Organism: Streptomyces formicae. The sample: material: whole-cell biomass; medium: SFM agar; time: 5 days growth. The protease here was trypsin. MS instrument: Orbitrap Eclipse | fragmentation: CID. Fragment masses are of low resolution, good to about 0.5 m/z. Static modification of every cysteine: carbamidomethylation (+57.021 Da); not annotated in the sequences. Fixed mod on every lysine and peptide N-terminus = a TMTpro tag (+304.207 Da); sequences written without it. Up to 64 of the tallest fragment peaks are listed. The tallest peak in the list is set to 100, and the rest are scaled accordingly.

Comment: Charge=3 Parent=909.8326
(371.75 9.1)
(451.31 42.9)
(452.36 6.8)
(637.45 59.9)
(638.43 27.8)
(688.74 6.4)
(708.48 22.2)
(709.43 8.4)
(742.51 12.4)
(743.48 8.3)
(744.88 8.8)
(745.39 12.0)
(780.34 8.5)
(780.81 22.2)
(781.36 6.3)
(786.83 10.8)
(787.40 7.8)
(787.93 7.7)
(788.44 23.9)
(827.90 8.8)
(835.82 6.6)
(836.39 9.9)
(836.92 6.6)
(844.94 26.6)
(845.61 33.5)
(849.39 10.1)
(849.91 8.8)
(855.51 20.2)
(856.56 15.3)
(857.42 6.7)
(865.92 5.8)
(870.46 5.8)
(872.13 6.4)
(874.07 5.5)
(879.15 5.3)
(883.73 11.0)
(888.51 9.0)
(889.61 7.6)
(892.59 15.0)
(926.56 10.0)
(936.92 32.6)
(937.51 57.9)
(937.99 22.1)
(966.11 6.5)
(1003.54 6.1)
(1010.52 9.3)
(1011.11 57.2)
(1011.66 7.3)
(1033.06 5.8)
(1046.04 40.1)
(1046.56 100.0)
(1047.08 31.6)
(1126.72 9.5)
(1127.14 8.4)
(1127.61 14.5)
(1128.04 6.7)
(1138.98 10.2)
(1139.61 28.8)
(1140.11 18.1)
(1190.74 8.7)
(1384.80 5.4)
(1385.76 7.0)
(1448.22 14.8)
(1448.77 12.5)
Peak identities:
ion	m/z
y1 +K	451.31
y2 +W	637.45
y3 +A	708.48
y4 +F	855.51
y5 +A	926.56
b12 2+	744.88
b13 2+ +A	780.81
b14 2+ +E	844.94
b16 2+ +LA	936.92
b17 2+ +F	1010.52
b18 2+ +A	1046.04
b19 2+ +W	1138.98
b15-H2O 2+	892.59
y1 M+1	452.36
y2 M+1	638.43
y3 M+1	709.43
Best match: LATGDALNEGELAELAFAWK [90%]
Mods: only the fixed ones
Molecular formula: C112[13C]14H197N25[15N]4O37
Precursor error: -0.6 ppm
Intensity explained: 34%
Protein match: Bifunctional purine biosynthesis protein PurH (purH, A0A291QEP5)
Species: Streptomyces formicae
Cleavage: one end was not made by the enzyme
Residues the ladder does not order: L1-L12